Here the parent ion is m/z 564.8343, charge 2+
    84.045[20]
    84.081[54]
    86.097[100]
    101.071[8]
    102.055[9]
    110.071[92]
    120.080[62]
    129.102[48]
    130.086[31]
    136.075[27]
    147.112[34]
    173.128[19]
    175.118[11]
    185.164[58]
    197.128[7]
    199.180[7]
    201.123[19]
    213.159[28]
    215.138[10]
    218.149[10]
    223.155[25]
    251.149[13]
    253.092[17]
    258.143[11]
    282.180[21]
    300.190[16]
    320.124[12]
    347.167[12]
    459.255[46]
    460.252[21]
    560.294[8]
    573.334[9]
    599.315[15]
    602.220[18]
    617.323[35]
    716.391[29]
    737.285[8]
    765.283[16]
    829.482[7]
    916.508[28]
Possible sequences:
1. VLSLVGTPSQK (99%)
Molecular formula: C50H89N13O16; Calculated monoisotopic mass: 1127.6550 Da; Mass error: -0.9 ppm; Organism: Mytilus edulis; Residues the ladder does not order: V1-L2, G6-T7, P8-Q10
Assignments:
84.045,imm(Q-NH3)
84.081,imm(K-NH3)
86.097,imm(L/I)
101.071,imm(Q)
129.102,y1-H2O+
130.086,y1-NH3+
147.112,y1+
173.128,internal LS-CO
185.164,a2+
201.123,internal LS
213.159,b2+
258.143,y2-NH3+
282.180,b3-H2O+
300.190,b3+
459.255,y4+
599.315,y6-H2O+
617.323,y6+
716.391,y7+
829.482,y8+
916.508,y9+

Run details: Species of origin: Mytilus edulis. Sample conditions: material: digestive gland mitochondria; extract: phosphoprotein enrichment; treatment: normoxic control. Protease: trypsin. Recorded on Q Exactive.